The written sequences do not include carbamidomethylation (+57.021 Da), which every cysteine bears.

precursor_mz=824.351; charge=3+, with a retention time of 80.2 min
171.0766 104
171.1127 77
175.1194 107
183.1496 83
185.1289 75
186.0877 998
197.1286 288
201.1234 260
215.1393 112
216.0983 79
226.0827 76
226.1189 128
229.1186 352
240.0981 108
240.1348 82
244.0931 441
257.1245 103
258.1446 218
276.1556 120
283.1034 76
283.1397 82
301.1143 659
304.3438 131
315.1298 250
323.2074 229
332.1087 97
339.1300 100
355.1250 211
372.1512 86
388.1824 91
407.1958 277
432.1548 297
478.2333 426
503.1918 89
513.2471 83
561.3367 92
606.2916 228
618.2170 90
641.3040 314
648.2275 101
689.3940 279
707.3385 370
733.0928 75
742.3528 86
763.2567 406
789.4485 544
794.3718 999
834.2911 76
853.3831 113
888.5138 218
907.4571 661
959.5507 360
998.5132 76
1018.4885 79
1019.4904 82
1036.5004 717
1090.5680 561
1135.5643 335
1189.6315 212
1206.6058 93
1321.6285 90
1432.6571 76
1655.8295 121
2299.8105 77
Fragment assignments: y2+ 276.16; y3+ 407.20; y4+ 478.23; y5+ 606.29; y6+ 707.34; y7+ 794.37; y8+ 907.46; y9+ 1036.50; y10+ 1135.56; y11+ 1206.61; y12+ 1321.63; b2+ 186.09; b3+ 301.11; b4+ 432.15; b6+ 648.23; b7+ 763.26; y2-H2O+ 258.14; y9-H2O+ 1018.49; y13-NH3+ 1432.66; b3-H2O+ 283.10; internal AV 171.11; internal IS 201.12; internal QD-CO 216.10; internal VE 229.12; internal QD 244.09; internal QQ 257.12; internal QDA 315.13; internal SED 332.11; internal QQD 372.15; internal STQA 388.18; internal DMQQ 503.19; y9-H2O+ 13C 1019.49
Best match: NADMSEDMQQDAVEISTQAMEK
Estimated confidence: near certain
Formula: C97H159N27O42S3
Calculated monoisotopic mass: 2470.0298 Da
Bonds covered: 16 of 21
Measured neutral mass: 2470.031 Da
Stretches of unproven order: N1-A2, S5-E6, M8-Q10, E21-K22

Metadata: Protease used: trypsin. Spectra from Q Exactive.